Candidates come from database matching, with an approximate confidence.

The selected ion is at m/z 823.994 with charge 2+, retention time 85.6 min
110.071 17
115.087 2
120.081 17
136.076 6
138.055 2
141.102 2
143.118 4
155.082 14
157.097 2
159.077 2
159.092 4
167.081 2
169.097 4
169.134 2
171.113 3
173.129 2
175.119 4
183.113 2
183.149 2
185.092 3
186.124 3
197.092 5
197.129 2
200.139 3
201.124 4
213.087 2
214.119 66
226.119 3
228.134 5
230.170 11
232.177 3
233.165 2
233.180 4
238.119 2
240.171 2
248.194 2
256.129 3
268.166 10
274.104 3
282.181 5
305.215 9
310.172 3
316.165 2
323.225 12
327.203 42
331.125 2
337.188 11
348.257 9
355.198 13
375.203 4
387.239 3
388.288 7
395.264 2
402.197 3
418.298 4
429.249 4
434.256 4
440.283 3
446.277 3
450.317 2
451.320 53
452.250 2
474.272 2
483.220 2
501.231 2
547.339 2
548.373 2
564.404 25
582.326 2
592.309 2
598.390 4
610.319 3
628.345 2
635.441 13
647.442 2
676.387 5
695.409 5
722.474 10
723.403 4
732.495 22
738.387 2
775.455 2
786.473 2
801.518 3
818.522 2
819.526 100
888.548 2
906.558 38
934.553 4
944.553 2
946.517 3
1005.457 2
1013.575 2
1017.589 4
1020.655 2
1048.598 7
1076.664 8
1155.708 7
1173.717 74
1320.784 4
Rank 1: VNLFPGLSPSALK(+304.21)
Posterior probability: 99%
Alternatives: none in contention
Modified residues: a TMTpro tag on K13
Elemental formula: C71[13C]7H128N16[15N]2O20
Calculated monoisotopic mass: 1645.9728 Da
Backbone bonds with an ion: 11 of 12
Species: Rattus norvegicus
Interpreted peaks: 451.320 is y1 +K(+304.21); 564.404 is y2 +L; 635.441 is y3 +A; 722.474 is y4 +S; 819.526 is y5 +P; 906.558 is y6 +S; 1076.664 is y8 +GL; 1173.717 is y9 +P; 1320.784 is y10 +F; 214.119 is b2 +VN; 327.203 is b3 +L; 474.272 is b4 +F; 628.345 is b6 +PG; 801.518 is y5-H2O; 888.548 is y6-H2O; 1155.708 is y9-H2O; 197.092 is b2-NH3; 186.124 is a2; 446.277 is a4; 143.118 is internal-GL-CO; 155.082 is internal-PG; 157.097 is internal-SP-CO; 159.077 is internal-SA; 167.081 is internal-SP-H2O; 171.113 is internal-GL; 173.129 is internal-LS-CO; 183.113 is internal-LS-H2O; 185.092 is internal-SP; 200.139 is internal-NL-CO; 201.124 is internal-LS; 228.134 is internal-NL; 238.119 is internal-PSA-H2O; 256.129 is internal-PSA; 268.166 is internal-PGL; 355.198 is internal-PGLS; 375.203 is internal-NLF; 452.250 is internal-PGLSP; 120.081 is immonium F; 305.215 is tag ion

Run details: Origin (species): Rattus norvegicus. Proteolysis was carried out with trypsin. For these measurements the instrument was Q Exactive HF.